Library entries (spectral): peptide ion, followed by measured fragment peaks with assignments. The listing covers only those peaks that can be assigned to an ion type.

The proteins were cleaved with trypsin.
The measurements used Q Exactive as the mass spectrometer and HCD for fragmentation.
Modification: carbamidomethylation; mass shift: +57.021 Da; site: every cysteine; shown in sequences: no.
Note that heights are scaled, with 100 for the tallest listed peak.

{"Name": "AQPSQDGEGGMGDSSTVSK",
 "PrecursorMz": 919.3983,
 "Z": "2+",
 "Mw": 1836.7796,
 "peaks": {"129.103": [2, "y1-H2O"], "147.114": [4, "y1"], "183.077": [11, "b2-NH3"], "185.093": [3, "int. PS"], "200.103": [22, "b2"], "234.145": [15, "y2"], "295.142": [3, "int. QPS-H2O"], "313.152": [7, "int. QPS"], "333.216": [3, "y3"], "428.179": [14, "int. PSQD"], "608.332": [7, "y6"], "614.244": [2, "int. PSQDGE"], "727.811": [3, "y15++"], "771.339": [2, "y16++"], "780.382": [10, "y8"], "810.853": [10, "y17-H2O++"], "811.349": [13, "y17-NH3++"], "819.850": [100, "y17++"], "911.421": [4, "y9"], "968.454": [4, "y10"], "1025.460": [19, "y11"], "1154.506": [3, "y12"], "1211.531": [17, "y13"], "1326.553": [13, "y14"], "1437.591": [3, "y15-NH3"], "1541.632": [3, "y16"], "1638.693": [24, "y17"]}}
Match confidence: high